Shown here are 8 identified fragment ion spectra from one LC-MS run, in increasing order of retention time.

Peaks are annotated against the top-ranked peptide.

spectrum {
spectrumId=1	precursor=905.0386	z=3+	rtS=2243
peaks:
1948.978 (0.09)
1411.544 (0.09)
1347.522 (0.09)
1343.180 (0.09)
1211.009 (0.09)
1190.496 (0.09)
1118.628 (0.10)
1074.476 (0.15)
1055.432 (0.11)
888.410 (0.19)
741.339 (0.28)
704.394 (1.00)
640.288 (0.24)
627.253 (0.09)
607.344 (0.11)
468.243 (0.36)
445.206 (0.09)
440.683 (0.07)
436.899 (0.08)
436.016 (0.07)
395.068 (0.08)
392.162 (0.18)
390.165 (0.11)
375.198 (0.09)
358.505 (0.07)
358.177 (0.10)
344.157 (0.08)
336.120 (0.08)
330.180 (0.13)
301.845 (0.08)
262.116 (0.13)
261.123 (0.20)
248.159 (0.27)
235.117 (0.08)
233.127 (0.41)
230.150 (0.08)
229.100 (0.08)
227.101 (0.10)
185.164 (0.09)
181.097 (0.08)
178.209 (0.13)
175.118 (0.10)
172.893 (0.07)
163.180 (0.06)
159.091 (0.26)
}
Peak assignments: y2 +TK at 248.16, y4 +GY at 468.24, y6 +GD at 640.29, y7 +T at 741.34, y8 +F at 888.41, y9 +W at 1074.48, b2 +MP at 229.10, b3 +Y at 392.16, y2-H2O at 230.15, int DGY at 336.12, int PYE at 390.17, imm(W) at 159.09
Peptide call: MPYEAM[Oxidation]DRGDNIDDWFTGDGYTK
Confidence: 90%
Molecular formula: C117H165N29O42S2; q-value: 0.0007; Observed mass: 2712.094 Da

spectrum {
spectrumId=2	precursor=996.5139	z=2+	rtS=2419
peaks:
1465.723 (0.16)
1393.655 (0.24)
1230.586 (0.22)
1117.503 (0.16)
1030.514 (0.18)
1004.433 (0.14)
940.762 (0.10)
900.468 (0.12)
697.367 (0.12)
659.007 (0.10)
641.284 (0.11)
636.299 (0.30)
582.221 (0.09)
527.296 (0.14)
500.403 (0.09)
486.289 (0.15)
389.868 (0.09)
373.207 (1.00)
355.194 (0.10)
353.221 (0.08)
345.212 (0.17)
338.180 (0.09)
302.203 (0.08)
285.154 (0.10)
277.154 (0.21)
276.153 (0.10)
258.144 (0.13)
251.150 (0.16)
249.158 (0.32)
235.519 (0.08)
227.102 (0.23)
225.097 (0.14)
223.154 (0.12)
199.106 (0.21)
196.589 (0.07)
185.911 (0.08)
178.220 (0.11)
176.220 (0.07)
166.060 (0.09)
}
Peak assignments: y2 +EK at 276.15, y3 +P at 373.21, y4 +L at 486.29, y13 at 1465.72, b2 +YI at 277.15, b4 +IH at 527.30, b9 at 1030.51, b12 +FTD at 1393.66, y2-H2O at 258.14, y3-H2O at 355.19, b6-H2O at 697.37, a2 at 249.16, int PE-CO at 199.11, int IH-CO at 223.15, int HS at 225.10, int PE at 227.10, int IH at 251.15, int IHS at 338.18
Peptide call: YIIHSTLSDFTDLLPEK
Confidence: 90%
Molecular formula: C92H142N20O29; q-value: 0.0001; Observed mass: 1991.013 Da

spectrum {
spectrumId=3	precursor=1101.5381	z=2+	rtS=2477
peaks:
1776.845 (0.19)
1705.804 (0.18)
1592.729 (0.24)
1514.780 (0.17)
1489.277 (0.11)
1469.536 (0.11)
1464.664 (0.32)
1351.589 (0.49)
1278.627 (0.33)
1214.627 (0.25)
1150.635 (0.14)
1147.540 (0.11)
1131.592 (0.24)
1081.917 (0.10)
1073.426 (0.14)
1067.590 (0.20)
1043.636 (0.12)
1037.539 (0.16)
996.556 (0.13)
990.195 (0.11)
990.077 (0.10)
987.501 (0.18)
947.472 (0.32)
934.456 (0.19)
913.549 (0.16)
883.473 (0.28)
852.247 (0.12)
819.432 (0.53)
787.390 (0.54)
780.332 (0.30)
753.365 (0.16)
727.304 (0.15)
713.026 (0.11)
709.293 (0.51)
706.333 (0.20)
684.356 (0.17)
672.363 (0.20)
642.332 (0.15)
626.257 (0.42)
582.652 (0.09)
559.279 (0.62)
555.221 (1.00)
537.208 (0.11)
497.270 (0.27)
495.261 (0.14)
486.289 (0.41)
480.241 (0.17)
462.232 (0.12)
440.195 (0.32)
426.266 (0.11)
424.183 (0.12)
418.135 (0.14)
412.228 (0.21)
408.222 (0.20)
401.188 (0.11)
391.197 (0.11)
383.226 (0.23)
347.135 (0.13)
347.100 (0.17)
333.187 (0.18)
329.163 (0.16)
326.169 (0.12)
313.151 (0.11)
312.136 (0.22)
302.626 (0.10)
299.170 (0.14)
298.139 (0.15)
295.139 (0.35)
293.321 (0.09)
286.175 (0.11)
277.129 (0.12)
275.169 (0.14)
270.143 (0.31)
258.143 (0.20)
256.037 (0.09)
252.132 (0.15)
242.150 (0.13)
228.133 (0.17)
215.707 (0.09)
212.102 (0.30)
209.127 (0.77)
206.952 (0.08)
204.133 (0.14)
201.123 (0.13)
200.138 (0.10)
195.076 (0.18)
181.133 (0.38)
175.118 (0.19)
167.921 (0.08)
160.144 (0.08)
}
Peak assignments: y1 +R at 175.12, y3 +AS at 333.19, y4 +E at 462.23, y5 +P at 559.28, y6 +L at 672.36, y7 +F at 819.43, y8 +D at 934.46, y11 +C[Carbamidomethyl]QE at 1351.59, y12 +I at 1464.66, y13 +Q at 1592.73, y14 +L at 1705.80, y15 +A at 1776.85, b2 +NP at 212.10, b3 +T at 313.15, b5 +LA at 497.27, b2-NH3 at 195.08, b3-H2O at 295.14, b4-H2O at 408.22, b5-NH3 at 480.24, int TLA at 286.18, int PEA at 298.14, int PTLA at 383.23, int C[Carbamidomethyl]QE at 418.14, int LALQ at 426.27
Peptide call: NPTLALQIC[Carbamidomethyl]QEDFLPEASR
Confidence: 99%
Molecular formula: C95H152N26O32S; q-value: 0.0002; Observed mass: 2201.062 Da

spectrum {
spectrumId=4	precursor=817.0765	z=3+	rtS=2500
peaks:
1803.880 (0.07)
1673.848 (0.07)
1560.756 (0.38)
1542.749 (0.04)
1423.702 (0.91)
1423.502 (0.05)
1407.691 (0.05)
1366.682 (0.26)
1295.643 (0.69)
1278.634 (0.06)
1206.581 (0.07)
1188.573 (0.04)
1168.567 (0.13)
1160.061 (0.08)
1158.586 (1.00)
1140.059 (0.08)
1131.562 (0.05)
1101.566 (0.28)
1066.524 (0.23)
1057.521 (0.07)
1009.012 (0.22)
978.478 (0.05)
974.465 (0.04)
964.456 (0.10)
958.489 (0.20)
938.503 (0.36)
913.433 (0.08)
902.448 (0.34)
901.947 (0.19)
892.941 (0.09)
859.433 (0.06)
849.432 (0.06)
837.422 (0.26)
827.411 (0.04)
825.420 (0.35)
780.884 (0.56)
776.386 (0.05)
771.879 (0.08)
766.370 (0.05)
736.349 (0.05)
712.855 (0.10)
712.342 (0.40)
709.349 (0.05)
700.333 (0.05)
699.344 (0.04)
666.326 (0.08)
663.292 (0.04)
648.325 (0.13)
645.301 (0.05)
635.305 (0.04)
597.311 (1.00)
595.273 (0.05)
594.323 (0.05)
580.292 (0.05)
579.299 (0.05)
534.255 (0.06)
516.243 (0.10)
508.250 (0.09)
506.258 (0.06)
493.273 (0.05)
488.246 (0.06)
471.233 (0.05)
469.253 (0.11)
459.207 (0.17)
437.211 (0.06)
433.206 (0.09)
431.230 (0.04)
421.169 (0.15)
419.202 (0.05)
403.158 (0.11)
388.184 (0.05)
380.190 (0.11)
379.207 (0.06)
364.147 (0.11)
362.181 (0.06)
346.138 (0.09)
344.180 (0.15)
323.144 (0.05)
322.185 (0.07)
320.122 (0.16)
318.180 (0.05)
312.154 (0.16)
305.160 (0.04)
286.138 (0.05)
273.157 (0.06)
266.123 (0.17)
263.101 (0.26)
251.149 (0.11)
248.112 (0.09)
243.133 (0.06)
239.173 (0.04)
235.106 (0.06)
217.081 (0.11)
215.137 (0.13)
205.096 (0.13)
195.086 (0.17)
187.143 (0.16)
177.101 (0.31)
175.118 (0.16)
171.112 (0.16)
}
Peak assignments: y1 +R at 175.12, y2 +F at 322.19, y3 +F at 469.25, y4 +Q at 597.31, y5 +D at 712.34, y6 +I at 825.42, y7 +L at 938.50, y8 +Y at 1101.57, y9 +G at 1158.59, y10 +H at 1295.64, y10++ at 648.33, y11 +A at 1366.68, y12 +G at 1423.70, y13 +H at 1560.76, y13++ at 780.88, y14 +I at 1673.85, y14++ at 837.42, y15++ +E at 901.95, y16++ +I at 958.49, y17++ +T at 1009.01, y18++ +D at 1066.52, y19++ +F at 1140.06, y20++ +G at 1168.57, b2 +LG at 171.11, b3 +F at 318.18, b4 +D at 433.21, b5 +T at 534.26, y2-NH3 at 305.16, y4-H2O at 579.30, y13-H2O at 1542.75, y13-H2O++ at 771.88, y15-H2O++ at 892.94, y18-H2O++ at 1057.52, y20-NH3++ at 1160.06, b5-H2O at 516.24, a5 at 506.26, int GF-CO at 177.10, int TI-CO at 187.14, int HG at 195.09, int GF at 205.10, int TI at 215.14, int DT at 217.08, int FD-CO at 235.11, int IE at 243.13, int IH at 251.15, int FD at 263.10, int HGA at 266.12, int GFD at 320.12, int GAHG at 323.14, int TIE at 344.18, int FDT-H2O at 346.14, int EIH-H2O at 362.18, int FDT at 364.15, int IHGA at 379.21, int EIH at 380.19, int GFDT at 421.17, int EIHG at 437.21, int DTIE at 459.21, int HGYL at 471.23, int IEIH at 493.27, y15++ 13C at 902.45
Peptide call: LGFDTIEIHGAHGYLIDQFFR
Confidence: 99%
Molecular formula: C115H165N29O31; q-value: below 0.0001; Observed mass: 2448.208 Da

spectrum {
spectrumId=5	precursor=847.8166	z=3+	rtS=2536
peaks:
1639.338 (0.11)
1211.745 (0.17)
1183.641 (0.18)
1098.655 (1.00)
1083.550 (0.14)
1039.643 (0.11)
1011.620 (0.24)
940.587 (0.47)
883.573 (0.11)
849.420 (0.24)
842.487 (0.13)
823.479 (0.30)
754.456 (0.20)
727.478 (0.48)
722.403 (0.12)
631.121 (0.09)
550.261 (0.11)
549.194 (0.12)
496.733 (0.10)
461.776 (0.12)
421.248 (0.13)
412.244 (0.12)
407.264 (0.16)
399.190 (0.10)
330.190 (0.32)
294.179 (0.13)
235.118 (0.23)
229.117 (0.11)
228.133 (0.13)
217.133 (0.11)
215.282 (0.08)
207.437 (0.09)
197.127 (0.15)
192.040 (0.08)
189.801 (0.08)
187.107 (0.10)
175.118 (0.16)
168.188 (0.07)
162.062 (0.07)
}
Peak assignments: y1 +R at 175.12, y6 at 727.48, y8 +GV at 883.57, y9 +G at 940.59, y10 +A at 1011.62, y11 +S at 1098.66, y12 +I at 1211.75, b2 +HP at 235.12, b7 at 754.46, b8++ +S at 421.25, b11 +VEN at 1183.64, b13++ +FI at 722.40, b3-H2O at 330.19, b8-H2O at 823.48, b8-H2O++ at 412.24, b9-H2O++ at 461.78, int VS at 187.11, int VP at 197.13, int VE at 229.12, int PPLV at 407.26
Peptide call: HPLPPLVSVENFISAGGVPTLKIR
Confidence: 90%
Molecular formula: C118H193N31O31; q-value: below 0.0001; Observed mass: 2540.428 Da

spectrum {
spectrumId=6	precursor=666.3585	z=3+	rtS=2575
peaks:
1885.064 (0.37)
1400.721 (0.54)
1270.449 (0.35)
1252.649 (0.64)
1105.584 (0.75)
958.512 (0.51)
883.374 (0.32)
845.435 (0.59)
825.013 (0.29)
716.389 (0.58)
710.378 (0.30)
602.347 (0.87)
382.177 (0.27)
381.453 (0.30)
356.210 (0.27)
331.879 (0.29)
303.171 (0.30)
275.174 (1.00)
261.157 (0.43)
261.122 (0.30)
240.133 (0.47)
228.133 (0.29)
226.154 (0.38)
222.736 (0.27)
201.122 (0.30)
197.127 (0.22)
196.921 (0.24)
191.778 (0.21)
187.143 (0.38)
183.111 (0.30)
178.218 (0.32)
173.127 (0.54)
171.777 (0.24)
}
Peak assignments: y5 at 602.35, y6 +N at 716.39, y7 +E at 845.44, y8 +L at 958.51, y9 +F at 1105.58, y10 +F at 1252.65, b2 +VT at 201.12, b2-H2O at 183.11, b3-H2O at 240.13, a2 at 173.13, int PK at 226.15, int GIG at 228.13, int IF at 261.16
Peptide call: VTGIGGIFFFLENPKETK
Confidence: 90%
Molecular formula: C95H145N21O26; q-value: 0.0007; Observed mass: 1996.054 Da

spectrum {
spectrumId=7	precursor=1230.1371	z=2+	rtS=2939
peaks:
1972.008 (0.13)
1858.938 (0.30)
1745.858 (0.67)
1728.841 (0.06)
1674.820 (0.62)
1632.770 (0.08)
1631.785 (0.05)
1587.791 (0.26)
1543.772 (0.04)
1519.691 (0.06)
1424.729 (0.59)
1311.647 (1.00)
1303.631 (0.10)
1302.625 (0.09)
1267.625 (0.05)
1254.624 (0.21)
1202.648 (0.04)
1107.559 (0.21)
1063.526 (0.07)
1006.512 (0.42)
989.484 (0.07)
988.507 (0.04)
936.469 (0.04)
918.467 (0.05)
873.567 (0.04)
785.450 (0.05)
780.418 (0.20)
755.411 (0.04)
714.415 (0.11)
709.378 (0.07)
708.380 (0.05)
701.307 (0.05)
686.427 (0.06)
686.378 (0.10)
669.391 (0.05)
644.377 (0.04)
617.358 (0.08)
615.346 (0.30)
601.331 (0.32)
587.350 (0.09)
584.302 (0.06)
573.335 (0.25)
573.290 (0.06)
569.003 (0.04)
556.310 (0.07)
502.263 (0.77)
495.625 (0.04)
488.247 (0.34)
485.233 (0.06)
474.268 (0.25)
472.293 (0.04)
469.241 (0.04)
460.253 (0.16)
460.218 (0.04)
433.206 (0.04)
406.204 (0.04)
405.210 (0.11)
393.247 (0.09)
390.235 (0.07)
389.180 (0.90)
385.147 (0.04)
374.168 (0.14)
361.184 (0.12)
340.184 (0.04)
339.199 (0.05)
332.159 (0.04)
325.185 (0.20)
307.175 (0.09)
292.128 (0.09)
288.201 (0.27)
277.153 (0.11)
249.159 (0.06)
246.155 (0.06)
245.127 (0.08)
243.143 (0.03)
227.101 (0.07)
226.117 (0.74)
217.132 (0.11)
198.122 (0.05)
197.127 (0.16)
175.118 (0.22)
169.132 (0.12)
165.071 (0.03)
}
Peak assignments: y1 +R at 175.12, y2 +I at 288.20, y5 +LSE at 617.36, y6 +Y at 780.42, y8 +PE at 1006.51, y9 +T at 1107.56, y10 +F at 1254.62, y11 +G at 1311.65, y12 +L at 1424.73, y13 +Y at 1587.79, y14 +S at 1674.82, y15 +A at 1745.86, y16 +I at 1858.94, y17 +L at 1972.01, b2 +VP at 197.13, b3 +Q at 325.19, b4 +Y at 488.25, b5 +L at 601.33, b6 +I at 714.42, b7 +A at 785.45, y8-H2O at 988.51, y8-NH3 at 989.48, y15-NH3 at 1728.84, b3-H2O at 307.18, b5-NH3 at 584.30, a2 at 169.13, a4 at 460.25, a5 at 573.34, int PQ-CO at 198.12, int PQ at 226.12, int PE at 227.10, int YL-CO at 249.16, int YL at 277.15, int QY at 292.13, int PQY at 389.18, int YLI at 390.24, int QYL at 405.21, int PQYL at 502.26, int PQYLI at 615.35, int PQYLIA at 686.38
Peptide call: VPQYLIASYLGFTPEYLSEIR
Confidence: 99%
Molecular formula: C117H175N25O33; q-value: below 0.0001; Observed mass: 2458.260 Da

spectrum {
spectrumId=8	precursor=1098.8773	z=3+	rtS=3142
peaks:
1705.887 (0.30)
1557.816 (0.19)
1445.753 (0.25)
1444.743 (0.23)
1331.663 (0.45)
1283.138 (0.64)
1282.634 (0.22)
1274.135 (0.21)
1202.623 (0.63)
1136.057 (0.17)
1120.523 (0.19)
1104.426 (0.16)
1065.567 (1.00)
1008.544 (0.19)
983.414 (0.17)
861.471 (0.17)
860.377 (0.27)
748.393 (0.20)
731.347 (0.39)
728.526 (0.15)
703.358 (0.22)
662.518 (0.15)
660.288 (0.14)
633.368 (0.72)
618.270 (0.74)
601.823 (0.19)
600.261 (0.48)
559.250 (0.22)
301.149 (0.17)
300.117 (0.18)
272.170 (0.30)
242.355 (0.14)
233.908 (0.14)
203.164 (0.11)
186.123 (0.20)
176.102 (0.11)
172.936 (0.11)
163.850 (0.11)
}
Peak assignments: y2 +PR at 272.17, y5 +FIT at 633.37, y6 +D at 748.39, y7 +L at 861.47, y8 +F at 1008.54, y9 +G at 1065.57, y10 +H at 1202.62, y10++ at 601.82, y11 +E at 1331.66, y12 +L at 1444.74, y13 +L at 1557.82, y22++ at 1282.63, b6 at 618.27, b7 +L at 731.35, b3-H2O at 300.12, b6-H2O at 600.26, a7 at 703.36, int GK at 186.12, int GKD at 301.15, int PEGFQ at 559.25, y22++ 13C at 1283.14, y12 13C at 1445.75
Peptide call: DTTGKDLPEGFQTAEFLLEHGFLDFITPR
Confidence: 90%
Molecular formula: C151H224N36O47; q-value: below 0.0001; Observed mass: 3293.610 Da

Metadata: The sample was sourced from Flavobacterium johnsoniae UW101. Experimental condition: strain: UW101; material: soluble fraction; extract: SDS-PAGE gel bands, trypsin digest. Digestion enzyme: trypsin. Instrument for these spectra: Orbitrap Fusion Lumos.